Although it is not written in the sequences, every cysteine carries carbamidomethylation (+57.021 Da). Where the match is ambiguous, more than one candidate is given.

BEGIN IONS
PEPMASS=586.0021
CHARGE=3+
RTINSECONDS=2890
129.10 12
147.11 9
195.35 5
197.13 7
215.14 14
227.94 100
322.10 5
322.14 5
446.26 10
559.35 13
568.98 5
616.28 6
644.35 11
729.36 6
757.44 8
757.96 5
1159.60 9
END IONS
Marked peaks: y1-H2O (129.10) | y1 (147.11) | a2 (215.14) | y4 (446.26) | y5 (559.35) | y11(2+) (644.35) | y13(2+) (757.44) | y10 (1159.60)
Peptide matches:
1. EILLKGPDW[+31.9898]ILGEIK (prob. 0.35)

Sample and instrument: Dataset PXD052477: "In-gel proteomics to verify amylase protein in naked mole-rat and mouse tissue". Organisms in this study: Mus musculus and Heterocephalus glaber. The sample: extract: in-gel tryptic digest. The digestion used trypsin. Precursors were fragmented using HCD; instrument: Orbitrap Exploris 480.